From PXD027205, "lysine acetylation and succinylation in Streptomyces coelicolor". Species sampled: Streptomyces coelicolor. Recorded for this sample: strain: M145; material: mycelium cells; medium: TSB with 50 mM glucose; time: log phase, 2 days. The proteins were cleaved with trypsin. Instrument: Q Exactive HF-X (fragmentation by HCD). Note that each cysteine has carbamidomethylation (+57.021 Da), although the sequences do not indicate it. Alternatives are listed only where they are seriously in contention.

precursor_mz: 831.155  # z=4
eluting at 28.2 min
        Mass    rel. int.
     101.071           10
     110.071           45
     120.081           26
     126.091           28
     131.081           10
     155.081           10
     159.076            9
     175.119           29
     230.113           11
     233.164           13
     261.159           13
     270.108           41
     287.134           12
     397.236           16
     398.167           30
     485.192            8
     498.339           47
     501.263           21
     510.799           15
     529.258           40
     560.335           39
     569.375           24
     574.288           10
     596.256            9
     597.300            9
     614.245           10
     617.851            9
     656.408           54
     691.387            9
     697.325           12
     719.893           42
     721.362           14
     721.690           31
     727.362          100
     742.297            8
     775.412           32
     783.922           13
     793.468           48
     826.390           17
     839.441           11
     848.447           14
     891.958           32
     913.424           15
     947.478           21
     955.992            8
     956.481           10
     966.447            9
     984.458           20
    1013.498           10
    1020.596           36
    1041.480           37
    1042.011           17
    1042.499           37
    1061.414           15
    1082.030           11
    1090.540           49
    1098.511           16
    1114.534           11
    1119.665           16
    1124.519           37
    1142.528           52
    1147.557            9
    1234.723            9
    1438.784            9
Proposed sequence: FLMHPAESAGTPGDQSEQGFDVGK(+42.01)HSAPLLR 99%
PTMs: acetylation on K24; Calculated mass: 3320.5884 Da; Share of listed intensity explained: 85%; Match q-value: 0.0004; Source protein: Transcriptional regulatory protein (SCO1210, Q9FCA3)
Ions assigned: y(20)+++ 727.362, y(6)+ 656.408, b(11)+ 1142.528, y(20)++ 1090.540, y(7)+ 793.468, y(4)+ 498.339, immonium H 110.071, y(13)++ 719.893, int PGD 270.108, b(4)+ 529.258, y(10)++ 560.335, b(10)+ 1041.480, b(11)-H2O+ 1124.519, y(9)+ 1020.596, y(16)++ 891.958, y(14)-NH3++ 775.412, int PGDQ 398.167, y(1)+ 175.119, immonium K(ac)-NH3 126.091, immonium F 120.081, y(5)+ 569.375, y(17)-NH3++ 947.478, a(4)+ 501.263, b(9)+ 984.458, b(7)+ 826.390, y(19)++ 1042.011, y(10)+ 1119.665, y(7)++ 397.236, y(9)++ 510.799, b(8)+ 913.424, y(15)++ 848.447, y(14)++ 783.922, a(2)+ 233.164, b(2)+ 261.159, a(11)+ 1114.534, int AGT 230.113, y(20)-NH3++ 1082.030, y(15)-H2O++ 839.441, int PGDQSE 614.245, y(18)++ 1013.498, int SA-CO 131.081, int PG 155.081, immonium Q 101.071, y(13)+ 1438.784, b(9)-H2O+ 966.447, y(11)++ 617.851, int SA 159.076, y(12)++ 691.387, y(17)++ 955.992